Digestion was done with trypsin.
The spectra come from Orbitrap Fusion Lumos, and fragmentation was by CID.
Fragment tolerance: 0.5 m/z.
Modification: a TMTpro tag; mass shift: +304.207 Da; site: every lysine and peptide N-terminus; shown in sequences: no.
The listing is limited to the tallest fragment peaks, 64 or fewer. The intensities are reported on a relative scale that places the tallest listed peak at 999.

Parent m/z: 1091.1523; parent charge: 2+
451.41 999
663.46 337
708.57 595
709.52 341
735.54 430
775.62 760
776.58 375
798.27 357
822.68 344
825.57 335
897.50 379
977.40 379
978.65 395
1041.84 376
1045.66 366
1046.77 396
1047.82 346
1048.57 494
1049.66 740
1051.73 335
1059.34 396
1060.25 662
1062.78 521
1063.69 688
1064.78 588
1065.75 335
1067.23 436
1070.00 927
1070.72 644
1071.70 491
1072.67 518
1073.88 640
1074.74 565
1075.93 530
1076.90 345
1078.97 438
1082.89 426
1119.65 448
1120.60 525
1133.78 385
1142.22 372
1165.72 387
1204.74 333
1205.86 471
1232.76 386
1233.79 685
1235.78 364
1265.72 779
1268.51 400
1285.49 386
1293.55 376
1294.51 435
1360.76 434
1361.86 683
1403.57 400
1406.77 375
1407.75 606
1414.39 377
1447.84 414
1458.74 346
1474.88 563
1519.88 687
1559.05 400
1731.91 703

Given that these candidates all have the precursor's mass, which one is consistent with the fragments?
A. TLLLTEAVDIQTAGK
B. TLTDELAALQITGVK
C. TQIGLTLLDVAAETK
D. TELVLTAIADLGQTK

B fits best. How many b and y ions match? 3 for A, 11 for B, 1 for C and 1 for D.

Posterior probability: 99%
Identified fragments:
m/z 451.41: y1
m/z 708.57: y4
m/z 709.52: y4+i
m/z 735.54: b4
m/z 1048.57: b7
m/z 1062.78: y7
m/z 1119.65: b8
m/z 1133.78: y8
m/z 1204.74: y9
m/z 1232.76: b9
m/z 1360.76: b10